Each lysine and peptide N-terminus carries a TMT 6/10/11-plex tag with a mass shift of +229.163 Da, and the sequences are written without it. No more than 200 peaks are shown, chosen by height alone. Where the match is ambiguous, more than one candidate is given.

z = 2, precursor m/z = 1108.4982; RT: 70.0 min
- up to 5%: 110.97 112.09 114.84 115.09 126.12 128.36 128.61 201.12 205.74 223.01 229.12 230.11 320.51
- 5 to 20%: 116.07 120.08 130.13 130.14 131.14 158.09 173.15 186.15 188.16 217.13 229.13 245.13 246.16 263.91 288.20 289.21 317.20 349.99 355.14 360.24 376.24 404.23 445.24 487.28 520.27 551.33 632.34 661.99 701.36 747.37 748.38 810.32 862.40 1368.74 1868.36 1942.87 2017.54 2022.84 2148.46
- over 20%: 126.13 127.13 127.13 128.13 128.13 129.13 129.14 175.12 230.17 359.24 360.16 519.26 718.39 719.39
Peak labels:
  112.09 Imm-R-NH3
  120.08 Imm-F
  126.12 reporter ion
  126.13 reporter ion
  127.13 reporter ion
  127.13 reporter ion
  128.13 reporter ion
  128.13 reporter ion
  129.13 reporter ion
  129.14 reporter ion
  130.13 reporter ion
  130.14 reporter ion
  131.14 reporter ion
  158.09 y1-NH3
  175.12 y1
  201.12 int DI-CO
  217.13 int PF-CO
  229.12 int DI
  229.13 y2-NH3
  230.17 whole tag
  245.13 int PF
  246.16 y2
  289.21 a1
  317.20 b1
  359.24 y3
  360.16 int DPF
  360.24 y3 iso1
  376.24 a2
  404.23 b2
  519.26 b3
  520.27 b3 iso1
  632.34 b4
  701.36 y6-NH3
  718.39 y6
  719.39 y6 iso1
  747.37 b5
  748.38 b5 iso1
  862.40 b6
Ranking:
1. SSDIDDDGDFSDPFDIAR, confident, 99%
Chemical formula: C91[13C]4H139N22[15N]O38; Calculated mass: 2214.9756 Da; Mass error: +2.8 ppm; Intensity explained: 83%; Bonds covered: 10 of 17

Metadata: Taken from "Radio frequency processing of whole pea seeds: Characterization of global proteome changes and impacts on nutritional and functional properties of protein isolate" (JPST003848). The sample is from Lathyrus oleraceus subsp. oleraceus. Sample conditions: material: seed protein isolate. Proteins were subjected to digestion with trypsin. Data were collected with HCD fragmentation on Q Exactive.